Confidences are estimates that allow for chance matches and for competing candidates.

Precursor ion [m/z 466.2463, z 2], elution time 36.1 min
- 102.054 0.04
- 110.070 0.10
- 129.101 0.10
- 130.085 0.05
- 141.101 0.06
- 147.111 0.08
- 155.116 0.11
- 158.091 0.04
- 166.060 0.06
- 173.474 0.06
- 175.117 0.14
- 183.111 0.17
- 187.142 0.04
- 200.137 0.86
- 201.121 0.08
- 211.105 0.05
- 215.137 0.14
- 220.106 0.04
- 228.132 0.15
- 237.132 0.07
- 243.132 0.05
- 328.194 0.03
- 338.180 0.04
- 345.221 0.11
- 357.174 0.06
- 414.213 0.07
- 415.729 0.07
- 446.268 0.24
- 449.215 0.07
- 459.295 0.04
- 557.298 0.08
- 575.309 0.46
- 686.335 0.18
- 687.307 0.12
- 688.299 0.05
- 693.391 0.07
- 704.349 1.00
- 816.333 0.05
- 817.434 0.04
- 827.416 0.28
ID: NLEETGLR
How sure: confident, 99%
Modified residues: none; Mass error: +1.1 ppm; Intensity explained: 66%; Cleavages seen: 6 of 7; Neutral mass: 930.478 Da
Peak annotations: 704.35 -> y6; 200.14 -> a2; 575.31 -> y5; 446.27 -> y4; 686.34 -> y6-H2O; 228.13 -> b2; 175.12 -> y1; 215.14 -> internal-LE-CO; 345.22 -> y3; 557.30 -> y5-H2O; 357.17 -> b3; 211.11 -> b2-NH3; 243.13 -> internal-LE; 102.05 -> immonium E; 817.43 -> y7; 158.09 -> y1-NH3; 328.19 -> y3-NH3

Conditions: Species sampled: Labeo rohita. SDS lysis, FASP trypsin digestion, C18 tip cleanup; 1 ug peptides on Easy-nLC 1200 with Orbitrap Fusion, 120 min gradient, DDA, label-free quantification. Digestion protease: trypsin. MS2 spectra: HCD, acquired on Orbitrap Fusion.